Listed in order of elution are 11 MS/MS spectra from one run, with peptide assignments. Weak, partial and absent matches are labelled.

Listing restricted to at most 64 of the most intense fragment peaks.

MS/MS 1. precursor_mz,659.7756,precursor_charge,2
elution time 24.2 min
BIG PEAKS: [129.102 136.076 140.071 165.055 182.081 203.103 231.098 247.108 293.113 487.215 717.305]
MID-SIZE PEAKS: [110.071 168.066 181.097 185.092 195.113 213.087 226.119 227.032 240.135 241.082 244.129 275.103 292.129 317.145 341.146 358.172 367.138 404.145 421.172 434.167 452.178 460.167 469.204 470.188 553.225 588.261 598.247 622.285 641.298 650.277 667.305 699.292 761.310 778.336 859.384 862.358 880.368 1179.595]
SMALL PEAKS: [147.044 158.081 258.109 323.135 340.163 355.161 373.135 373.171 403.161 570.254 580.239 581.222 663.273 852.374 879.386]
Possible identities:
- TENDKEYQEY, probability 99%
PTMs: none
Error: +0.4 ppm
Bonds covered: 6 of 9
Identified fragments:
mz,ion
136.076,immonium Y
182.081,y1
203.103,a2
213.087,b2-H2O
231.098,b2
244.129,int. DK
258.109,int. QE
292.129,int. YQ
293.113,y2-H2O
317.145,a3
355.161,int. DKE-H2O
358.172,int. NDK
373.171,int. DKE
421.172,y3-H2O
460.167,b4
487.215,int. ENDK
570.254,b5-H2O
588.261,b5
699.292,b6-H2O
717.305,b6
852.374,a7
859.384,y6
862.358,b7-H2O
880.368,b7

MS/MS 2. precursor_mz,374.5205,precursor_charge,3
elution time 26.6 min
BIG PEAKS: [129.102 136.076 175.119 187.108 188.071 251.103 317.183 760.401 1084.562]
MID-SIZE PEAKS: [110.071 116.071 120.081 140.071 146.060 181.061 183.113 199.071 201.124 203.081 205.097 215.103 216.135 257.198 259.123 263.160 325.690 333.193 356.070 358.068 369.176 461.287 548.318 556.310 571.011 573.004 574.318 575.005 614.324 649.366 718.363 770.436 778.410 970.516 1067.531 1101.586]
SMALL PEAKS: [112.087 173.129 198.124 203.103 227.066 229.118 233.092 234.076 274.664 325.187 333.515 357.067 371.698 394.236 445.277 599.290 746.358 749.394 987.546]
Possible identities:
- EDVETSKKW, probability 90%
PTMs: none
Error: -0.3 ppm
Bonds covered: 6 of 8
Protein: Endothelial differentiation-related factor 1 (EDF1, O60869)
Identified fragments:
mz,ion
205.097,y1
227.066,b2-H2O
274.664,y4²⁺
325.187,y5²⁺
333.193,y2
461.287,y3
548.318,y4
649.366,y5
760.401,y6-H2O
778.410,y6

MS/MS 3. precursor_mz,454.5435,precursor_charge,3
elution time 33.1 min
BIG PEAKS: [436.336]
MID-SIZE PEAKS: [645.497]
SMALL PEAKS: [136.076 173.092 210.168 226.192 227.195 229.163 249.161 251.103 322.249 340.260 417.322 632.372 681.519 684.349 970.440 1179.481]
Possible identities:
- DYINGDSKYMR, probability 60%
Identified fragments:
mz,ion
136.076,immonium Y
251.103,a2
684.349,y5
970.440,y8

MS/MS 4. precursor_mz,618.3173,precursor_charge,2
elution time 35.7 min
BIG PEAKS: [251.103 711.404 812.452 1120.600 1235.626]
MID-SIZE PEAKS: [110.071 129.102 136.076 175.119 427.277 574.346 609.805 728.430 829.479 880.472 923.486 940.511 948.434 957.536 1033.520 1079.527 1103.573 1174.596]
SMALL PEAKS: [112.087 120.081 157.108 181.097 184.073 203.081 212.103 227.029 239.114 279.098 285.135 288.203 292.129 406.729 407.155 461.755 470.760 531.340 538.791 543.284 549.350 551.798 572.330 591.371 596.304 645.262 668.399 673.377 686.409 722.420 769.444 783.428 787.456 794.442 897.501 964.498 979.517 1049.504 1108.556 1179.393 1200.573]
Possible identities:
- DYQTHFRLR, probability 99%
PTMs: none
Error: -0.5 ppm
Bonds covered: 7 of 8
Protein: Transmembrane emp24 domain-containing protein 7 (TMED7, Q9Y3B3)
Identified fragments:
mz,ion
110.071,immonium H
112.087,immonium R-NH3
120.081,immonium F
136.076,immonium Y
157.108,y1-H2O
175.119,y1
239.114,int. TH
251.103,a2
279.098,b2
285.135,int. HF
288.203,y2
292.129,int. YQ
406.729,y6-NH3²⁺
407.155,b3
427.277,y3-NH3
470.760,y7-NH3²⁺
551.798,y8-H2O²⁺
574.346,y4-NH3
591.371,y4
609.805,precursor-NH3²⁺
645.262,b5
711.404,y5-NH3
728.430,y5
812.452,y6-NH3
829.479,y6
940.511,y7-NH3
948.434,b7
957.536,y7
1103.573,y8-NH3
1120.600,y8
1235.626,precursor

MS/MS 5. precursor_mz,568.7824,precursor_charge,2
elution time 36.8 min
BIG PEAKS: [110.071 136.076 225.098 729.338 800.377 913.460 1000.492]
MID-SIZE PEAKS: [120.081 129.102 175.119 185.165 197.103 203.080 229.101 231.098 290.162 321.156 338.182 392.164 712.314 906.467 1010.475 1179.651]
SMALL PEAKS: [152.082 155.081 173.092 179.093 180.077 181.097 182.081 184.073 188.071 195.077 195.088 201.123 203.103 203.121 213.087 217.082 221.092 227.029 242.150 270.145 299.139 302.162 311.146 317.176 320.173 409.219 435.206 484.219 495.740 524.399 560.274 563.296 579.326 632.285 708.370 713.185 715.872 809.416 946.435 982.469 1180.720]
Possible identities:
- ETPTEYLQR, probability 90%
PTMs: none
Error: -0.6 ppm
Bonds covered: 5 of 8
Protein: ATP-binding cassette sub-family F member 1 (ABCF1, Q8NE71)
Identified fragments:
mz,ion
136.076,immonium Y
175.119,y1
203.103,a2
213.087,b2-H2O
231.098,b2
560.274,precursor-NH3²⁺
579.326,y4
708.370,y5
809.416,y6
906.467,y7

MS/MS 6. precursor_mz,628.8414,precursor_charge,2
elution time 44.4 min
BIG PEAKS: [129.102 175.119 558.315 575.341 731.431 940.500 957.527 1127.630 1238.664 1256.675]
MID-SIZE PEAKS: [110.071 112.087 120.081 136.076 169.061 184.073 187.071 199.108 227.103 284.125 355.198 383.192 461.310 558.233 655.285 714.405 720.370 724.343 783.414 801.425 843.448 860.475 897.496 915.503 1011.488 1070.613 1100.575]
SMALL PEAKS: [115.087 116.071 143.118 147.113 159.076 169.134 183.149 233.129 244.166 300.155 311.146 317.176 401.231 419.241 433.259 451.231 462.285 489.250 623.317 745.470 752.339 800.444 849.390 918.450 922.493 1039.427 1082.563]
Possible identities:
- EGLPEGVPFRR, probability 99%
PTMs: none
Error: +0.7 ppm
Bonds covered: 7 of 10
Protein: General transcription factor II-I (GTF2I, P78347)
Identified fragments:
mz,ion
112.087,immonium R-NH3
120.081,immonium F
159.076,a2
169.061,b2-H2O
175.119,y1
187.071,b2
199.108,int. PE-CO
227.103,int. PE
284.125,int. PEG
300.155,b3
383.192,int. PEGV
401.231,int. PFR
558.315,y4-NH3
575.341,y4
714.405,y6-NH3
731.431,y6
843.448,y7-NH3
860.475,y7
940.500,y8-NH3
957.527,y8
1070.613,y9
1082.563,b10
1127.630,y10
1256.675,precursor

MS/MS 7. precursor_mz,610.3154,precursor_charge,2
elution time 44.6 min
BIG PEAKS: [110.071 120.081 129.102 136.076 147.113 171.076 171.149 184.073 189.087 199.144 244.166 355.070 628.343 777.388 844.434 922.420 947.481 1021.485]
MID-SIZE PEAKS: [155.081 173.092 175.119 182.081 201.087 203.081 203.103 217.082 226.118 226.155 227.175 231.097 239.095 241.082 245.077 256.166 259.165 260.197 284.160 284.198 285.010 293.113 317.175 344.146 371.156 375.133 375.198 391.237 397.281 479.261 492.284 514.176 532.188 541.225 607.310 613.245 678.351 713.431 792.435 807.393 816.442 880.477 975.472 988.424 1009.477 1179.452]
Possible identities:
- VVVDEADTMLK, probability 99%
PTMs: none
Error: -0.3 ppm
Bonds covered: 9 of 10
Protein: Probable ATP-dependent RNA helicase DDX59 (DDX59, Q5T1V6)
Identified fragments:
mz,ion
129.102,y1-H2O
147.113,y1
171.149,a2
199.144,b2
260.197,y2
344.146,int. VDE
391.237,y3
492.284,y4
607.310,y5
678.351,y6
807.393,y7
922.420,y8
1021.485,y9

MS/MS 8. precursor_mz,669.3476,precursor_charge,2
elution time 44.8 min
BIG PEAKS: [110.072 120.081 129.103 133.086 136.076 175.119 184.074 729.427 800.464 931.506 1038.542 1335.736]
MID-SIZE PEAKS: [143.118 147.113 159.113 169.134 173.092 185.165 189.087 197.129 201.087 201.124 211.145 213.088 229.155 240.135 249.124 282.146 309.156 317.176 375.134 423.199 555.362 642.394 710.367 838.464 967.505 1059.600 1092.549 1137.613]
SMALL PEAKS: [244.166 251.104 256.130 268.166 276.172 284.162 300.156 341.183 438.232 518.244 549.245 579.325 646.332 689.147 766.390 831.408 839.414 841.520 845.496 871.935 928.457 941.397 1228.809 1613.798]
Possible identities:
- EAVAEKMLQYR, probability 99%
PTMs: none
Error: -0.2 ppm
Bonds covered: 7 of 10
Protein: StAR-related lipid transfer protein 5 (STARD5, Q9NSY2)
Identified fragments:
mz,ion
136.076,immonium Y
173.092,a2
175.119,y1
201.087,b2
282.146,b3-H2O
300.156,b3
579.325,y4
710.367,y5
838.464,y6
967.505,y7
1038.542,y8
1137.613,y9

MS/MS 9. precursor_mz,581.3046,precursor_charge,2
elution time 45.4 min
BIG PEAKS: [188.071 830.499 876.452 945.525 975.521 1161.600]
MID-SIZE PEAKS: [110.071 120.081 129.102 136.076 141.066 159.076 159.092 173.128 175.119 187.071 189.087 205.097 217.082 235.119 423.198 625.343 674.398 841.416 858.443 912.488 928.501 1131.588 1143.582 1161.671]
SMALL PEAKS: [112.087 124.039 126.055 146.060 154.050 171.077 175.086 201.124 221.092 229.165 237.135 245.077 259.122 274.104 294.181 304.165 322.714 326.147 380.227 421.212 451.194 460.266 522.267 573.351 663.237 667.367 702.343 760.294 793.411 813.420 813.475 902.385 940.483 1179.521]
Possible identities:
- SEDRTIRVW, probability 99%
PTMs: none
Error: +0.7 ppm
Bonds covered: 7 of 8
Protein: WD repeat and FYVE domain-containing protein 1 (WDFY1, Q8IWB7)
Identified fragments:
mz,ion
112.087,immonium R-NH3
159.092,immonium W
189.087,a2
205.097,y1
217.082,b2
304.165,y2
421.212,b7-NH3²⁺
460.266,y3
573.351,y4
674.398,y5
702.343,b6
813.475,y6-NH3
830.499,y6
841.416,b7-NH3
858.443,b7
928.501,y7-NH3
940.483,b8-NH3
945.525,y7
1161.600,precursor

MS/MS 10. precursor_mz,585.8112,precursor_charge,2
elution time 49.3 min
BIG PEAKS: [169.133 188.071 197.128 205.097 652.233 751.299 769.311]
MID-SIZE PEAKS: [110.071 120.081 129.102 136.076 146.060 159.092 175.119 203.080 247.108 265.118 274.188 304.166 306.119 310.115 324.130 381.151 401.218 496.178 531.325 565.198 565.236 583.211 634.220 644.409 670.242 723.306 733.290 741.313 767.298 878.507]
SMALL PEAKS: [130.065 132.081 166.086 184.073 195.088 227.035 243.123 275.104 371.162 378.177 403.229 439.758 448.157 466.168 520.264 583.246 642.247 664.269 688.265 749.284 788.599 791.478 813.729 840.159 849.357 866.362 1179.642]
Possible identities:
- EYSFLKEVR, probability 90%
PTMs: none
Error: -0.2 ppm
Bonds covered: 7 of 8
Protein: E3 ubiquitin-protein ligase RNF213 (RNF213, Q63HN8)
Identified fragments:
mz,ion
120.081,immonium F
136.076,immonium Y
175.119,y1
265.118,a2
274.188,y2
275.104,b2-H2O
403.229,y3
439.758,y7²⁺
531.325,y4
644.409,y5
791.478,y6
878.507,y7
Another precursor seems to contribute: GEHGDSSVPVW [z=2] - y1 205.097, y2 304.166, b3 324.130, b4 381.151, y3 401.218, b5 496.178, b6 583.211, b7 670.242, b8 769.311, b9 866.362

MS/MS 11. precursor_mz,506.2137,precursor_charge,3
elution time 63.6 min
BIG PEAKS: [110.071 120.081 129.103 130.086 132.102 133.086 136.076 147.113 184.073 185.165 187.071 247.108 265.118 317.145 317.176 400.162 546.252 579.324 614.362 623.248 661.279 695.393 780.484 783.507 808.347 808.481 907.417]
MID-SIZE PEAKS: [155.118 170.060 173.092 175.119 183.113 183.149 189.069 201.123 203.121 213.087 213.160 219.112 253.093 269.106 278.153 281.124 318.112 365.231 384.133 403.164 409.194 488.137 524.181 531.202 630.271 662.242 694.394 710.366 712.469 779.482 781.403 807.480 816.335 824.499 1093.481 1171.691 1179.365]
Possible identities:
- EYMGEVFDHMMK, probability 99%
PTMs: none
Error: -0.2 ppm
Bonds covered: 8 of 11
Identified fragments:
mz,ion
110.071,immonium H
120.081,immonium F
129.103,y1-H2O
130.086,y1-NH3
136.076,immonium Y
147.113,y1
265.118,a2
278.153,y2
318.112,int. MGE
384.133,int. DHM
400.162,int. FDH
409.194,y3
531.202,int. FDHM
546.252,y4
661.279,y5
808.347,y6
907.417,y7
1093.481,y9

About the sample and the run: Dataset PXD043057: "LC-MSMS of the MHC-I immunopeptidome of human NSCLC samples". The biological material was derived from Homo sapiens. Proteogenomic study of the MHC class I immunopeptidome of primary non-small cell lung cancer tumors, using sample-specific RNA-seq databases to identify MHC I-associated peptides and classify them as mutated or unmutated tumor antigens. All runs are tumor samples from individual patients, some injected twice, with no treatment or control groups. Sample conditions: material: lung tumor tissue; clinical group: non-small cell lung carcinoma; extract: MHC class I immunoprecipitation (W6/32), eluted peptides. The spectra come from peptides that were not subjected to protease digestion. The peptides were measured on orbitrap.